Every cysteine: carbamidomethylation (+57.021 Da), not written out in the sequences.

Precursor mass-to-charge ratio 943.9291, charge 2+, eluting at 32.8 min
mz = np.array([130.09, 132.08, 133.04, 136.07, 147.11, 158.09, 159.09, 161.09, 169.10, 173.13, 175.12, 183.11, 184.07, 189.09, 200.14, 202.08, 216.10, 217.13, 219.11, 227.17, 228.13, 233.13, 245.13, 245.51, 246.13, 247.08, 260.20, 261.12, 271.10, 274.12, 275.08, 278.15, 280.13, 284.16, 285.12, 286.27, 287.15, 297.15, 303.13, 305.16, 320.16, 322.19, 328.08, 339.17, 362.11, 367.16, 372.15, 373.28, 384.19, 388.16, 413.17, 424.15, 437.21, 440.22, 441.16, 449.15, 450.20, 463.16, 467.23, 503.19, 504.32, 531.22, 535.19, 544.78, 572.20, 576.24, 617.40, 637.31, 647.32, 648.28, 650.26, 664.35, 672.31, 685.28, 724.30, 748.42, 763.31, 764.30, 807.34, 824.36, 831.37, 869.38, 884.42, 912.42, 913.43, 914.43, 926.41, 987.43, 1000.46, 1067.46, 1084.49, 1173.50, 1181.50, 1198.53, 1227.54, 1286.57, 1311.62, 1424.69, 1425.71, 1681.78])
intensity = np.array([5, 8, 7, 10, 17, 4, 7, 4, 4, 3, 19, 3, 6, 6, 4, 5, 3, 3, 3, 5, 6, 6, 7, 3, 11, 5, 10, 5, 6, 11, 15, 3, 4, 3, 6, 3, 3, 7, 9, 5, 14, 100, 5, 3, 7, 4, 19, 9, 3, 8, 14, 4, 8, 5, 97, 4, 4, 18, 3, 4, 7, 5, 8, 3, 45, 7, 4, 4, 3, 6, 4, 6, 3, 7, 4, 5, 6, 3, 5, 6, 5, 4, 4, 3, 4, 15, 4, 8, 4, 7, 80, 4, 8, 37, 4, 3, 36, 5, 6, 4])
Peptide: TSNCILNPYCNIDFR
Match confidence: 0.99
Other contenders: none
Mods: only the fixed ones | Elemental formula: C80H123N23O26S2 | Calculated mass: 1885.8451 Da | Bond coverage: 12 of 14 | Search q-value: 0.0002 | From protein: Protein transport protein SEC23 (pfsec23, Q8IB60) | Location: 60-74 | Protein's organism: Plasmodium falciparum | Measured neutral mass: 1885.844 Da
Peak assignments: 133.04 (C(cam) immonium), 136.07 (Y immonium), 158.09 (y1-NH3), 161.09 (a2), 175.12 (y1), 184.07 (int. SN-H2O), 189.09 (b2), 200.14 (int. LN-CO), 202.08 (int. SN), 227.17 (int. IL), 228.13 (int. LN), 233.13 (int. PY-CO), 246.13 (int. CI-CO), 247.08 (int. NC-CO), 261.12 (int. PY), 274.12 (int. CI), 275.08 (int. NC), 285.12 (b3-H2O), 303.13 (b3), 305.16 (y2-NH3), 322.19 (y2), 362.11 (int. SNC), 388.16 (int. NCI), 437.21 (y3), 463.16 (b4), 503.19 (int. CNID), 535.19 (int. NPYC), 576.24 (b5), 647.32 (y5-NH3), 648.28 (int. PYCNI), 664.35 (y5), 672.31 (b6-NH3), 763.31 (int. PYCNID), 807.34 (y6-NH3), 824.36 (y6), 987.43 (y7), 1067.46 (y8-NH3), 1084.49 (y8), 1181.50 (y9-NH3), 1198.53 (y9), 1311.62 (y10), 1424.69 (y11)

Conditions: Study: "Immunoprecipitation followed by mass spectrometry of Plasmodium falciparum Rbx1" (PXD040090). The material is from Plasmodium falciparum 3D7. Sample details: genotype: episomal PfRbx1-myc expression; treatment: Myc-Trap immunoprecipitation; extract: anti-Myc immunoprecipitate eluate. The proteins underwent trypsin digestion. Instrument: Q Exactive HF, HCD.